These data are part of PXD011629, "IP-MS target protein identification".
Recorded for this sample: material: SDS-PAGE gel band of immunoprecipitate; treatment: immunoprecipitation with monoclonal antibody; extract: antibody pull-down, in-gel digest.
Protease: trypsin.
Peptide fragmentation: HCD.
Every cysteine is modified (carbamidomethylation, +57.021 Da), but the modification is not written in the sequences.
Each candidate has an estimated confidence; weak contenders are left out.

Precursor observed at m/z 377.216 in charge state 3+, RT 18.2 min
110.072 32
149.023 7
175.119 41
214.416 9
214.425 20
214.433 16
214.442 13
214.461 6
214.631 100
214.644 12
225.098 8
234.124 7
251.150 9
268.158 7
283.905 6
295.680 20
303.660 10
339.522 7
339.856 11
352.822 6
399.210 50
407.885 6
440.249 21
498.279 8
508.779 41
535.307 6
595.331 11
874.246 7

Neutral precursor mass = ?
The calculation (m/z − 1.00728) × 3 returns 1128.626 Da.

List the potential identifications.
LHRQPVSHR
Probability correct: 0.99

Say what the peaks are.
m/z 175.119: y1
m/z 399.210: y3
m/z 498.279: y4
m/z 595.331: y5
m/z 440.249: y7++
m/z 508.779: y8++
m/z 339.522: y8+++
m/z 251.150: b2
m/z 535.307: b4
m/z 268.158: b4++
m/z 225.098: SH internal
m/z 110.072: Imm-H